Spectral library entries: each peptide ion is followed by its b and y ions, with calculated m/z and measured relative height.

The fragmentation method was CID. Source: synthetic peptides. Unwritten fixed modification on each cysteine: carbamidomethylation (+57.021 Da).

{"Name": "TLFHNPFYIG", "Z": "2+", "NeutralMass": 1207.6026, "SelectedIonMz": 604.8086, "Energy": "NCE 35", "mz": [189.1234, 352.1867, 497.7427, 499.2664, 510.7505, 567.2925, 596.3079, 613.3093, 857.4304, 994.4781, 1020.4938], "rel": [7, 3, 2, 2, 57, 100, 9, 2, 10, 3, 51], "ann": ["y2", "y3", "y8++", "b4", "b8++", "b9++", "y5", "b5", "b7", "y8", "b8"]}

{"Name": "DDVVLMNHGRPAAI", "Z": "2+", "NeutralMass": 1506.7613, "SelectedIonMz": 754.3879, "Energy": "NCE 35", "mz": [330.1296, 371.2289, 418.2303, 429.1980, 483.7505, 527.3300, 540.2925, 542.2820, 569.2771, 584.3515, 589.8268, 617.8035, 639.3610, 653.3221, 673.3225, 688.8406, 696.8745, 721.4104, 787.3655, 835.4533, 924.4244, 966.4938, 981.4459, 1079.5779, 1137.5470, 1178.6462], "rel": [24, 16, 3, 23, 5, 13, 31, 16, 13, 47, 32, 6, 63, 34, 7, 100, 42, 41, 2, 54, 21, 54, 8, 38, 42, 5], "ann": ["b3", "y4", "y8++", "b4", "y9++", "y5", "y10++", "b5", "b10++", "y6", "y11++", "b11++", "y12++", "b12++", "b6", "b13++", "y13++", "y7", "b7", "y8", "b8", "y9", "b9", "y10", "b10", "y11"]}

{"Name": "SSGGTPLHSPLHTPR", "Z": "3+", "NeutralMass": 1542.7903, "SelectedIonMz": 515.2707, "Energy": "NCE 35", "mz": [175.1190, 255.6428, 272.1717, 373.2194, 390.1619, 404.2272, 472.7567, 487.2147, 510.2783, 529.2987, 577.8251, 586.2964, 600.2988, 628.3489, 636.8202, 656.8597, 685.3466, 720.4152, 728.8864, 807.4471], "rel": [5, 1, 2, 3, 3, 3, 3, 2, 1, 2, 54, 2, 6, 8, 1, 11, 100, 6, 7, 1], "ann": ["y1", "y4++", "y2", "y3", "b5", "y7++", "y8++", "b6", "y4", "y9++", "y10++", "b12++", "b7", "y11++", "b13++", "y12++", "b14++", "y6", "y14++", "y7"]}

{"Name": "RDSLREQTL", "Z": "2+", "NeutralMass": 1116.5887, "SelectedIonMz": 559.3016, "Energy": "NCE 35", "mz": [233.1496, 272.1353, 314.6799, 323.6796, 359.1674, 379.2012, 443.2305, 472.2514, 481.2511, 493.7543, 628.3525, 646.3519, 757.3951, 759.4359, 846.4680, 961.4949], "rel": [11, 43, 25, 7, 7, 36, 36, 21, 7, 100, 11, 7, 7, 11, 71, 21], "ann": ["y2", "b2", "b5++", "y5++", "b3", "b6++", "b7++", "b4", "y8++", "b8++", "b5", "y5", "b6", "y6", "y7", "y8"]}